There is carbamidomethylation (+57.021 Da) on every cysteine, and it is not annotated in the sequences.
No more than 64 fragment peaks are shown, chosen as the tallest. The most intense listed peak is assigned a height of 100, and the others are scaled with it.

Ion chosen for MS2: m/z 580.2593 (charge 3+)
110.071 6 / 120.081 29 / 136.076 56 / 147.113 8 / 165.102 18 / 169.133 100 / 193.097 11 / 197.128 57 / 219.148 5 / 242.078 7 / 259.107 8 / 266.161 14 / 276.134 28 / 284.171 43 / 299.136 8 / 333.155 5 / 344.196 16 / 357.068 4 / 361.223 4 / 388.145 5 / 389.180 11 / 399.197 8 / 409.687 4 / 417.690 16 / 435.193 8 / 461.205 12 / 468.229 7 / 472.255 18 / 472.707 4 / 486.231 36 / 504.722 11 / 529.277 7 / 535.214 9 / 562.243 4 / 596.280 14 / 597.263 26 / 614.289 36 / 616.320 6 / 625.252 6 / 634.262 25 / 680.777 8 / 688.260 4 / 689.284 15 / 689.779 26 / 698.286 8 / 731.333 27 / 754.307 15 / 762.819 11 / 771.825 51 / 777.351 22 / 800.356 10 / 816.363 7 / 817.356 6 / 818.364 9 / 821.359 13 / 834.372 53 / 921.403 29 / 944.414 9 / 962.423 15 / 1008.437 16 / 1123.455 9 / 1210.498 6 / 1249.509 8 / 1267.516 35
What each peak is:
mz,ion
147.113,y1
284.171,y2
399.197,y3
486.231,y4
614.289,y5
777.351,y6
389.180,y6^2
834.372,y7
417.690,y7^2
921.403,y8
461.205,y8^2
1008.437,y9
504.722,y9^2
1123.455,y10
1210.498,y11
1267.516,y12
634.262,y12^2
698.286,y13^2
771.825,y14^2
821.359,y15^2
197.128,b2
344.196,b3
472.255,b4
529.277,b5
731.333,b7
818.364,b8
962.423,b10
266.161,y2-18
596.280,y5-18
597.263,y5-17
299.136,y5-17^2
816.363,y7-18
1249.509,y12-18
625.252,y12-18^2
689.284,y13-18^2
689.779,y13-17^2
762.819,y14-18^2
800.356,b8-18
944.414,b10-18
169.133,a2
276.134,int FQ
333.155,int FQG
388.145,int QGSD
110.071,immonium H
120.081,immonium F
136.076,immonium Y
Best hit: PVFQGSDSSGYQSDHK (confidence 99%)
Modified residues: none; Chemical formula: C74H107N21O28; Mass error: -1.9 ppm; Cleavages seen: 15 of 15; Protein: DNA-directed RNA polymerase I subunit RPA43 (POLR1F, Q3B726); Observed mass: 1737.756 Da

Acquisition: The analysed material came from Homo sapiens. Fragmentation used: HCD.